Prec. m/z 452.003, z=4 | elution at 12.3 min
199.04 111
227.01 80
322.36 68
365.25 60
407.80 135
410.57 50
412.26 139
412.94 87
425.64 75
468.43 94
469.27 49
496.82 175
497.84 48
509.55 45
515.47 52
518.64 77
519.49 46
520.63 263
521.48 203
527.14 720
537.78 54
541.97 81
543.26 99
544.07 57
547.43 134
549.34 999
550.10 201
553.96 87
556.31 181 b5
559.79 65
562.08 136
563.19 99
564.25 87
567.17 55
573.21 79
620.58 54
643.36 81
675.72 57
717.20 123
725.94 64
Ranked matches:
* [+27.9949]-VLLTTQGVDMISKMLK, very low
Measured neutral mass: 1803.983 Da

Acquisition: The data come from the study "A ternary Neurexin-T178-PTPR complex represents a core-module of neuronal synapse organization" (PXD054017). The study's record names Mus musculus and Rattus norvegicus. Conditions of this sample: material: brain membrane fraction; treatment: affinity purification with anti-GBRG2; method: Orbitrap Elite, CID top10. The peptides result from digestion with trypsin. Low-resolution MS/MS; allow 0.5 m/z on fragment masses.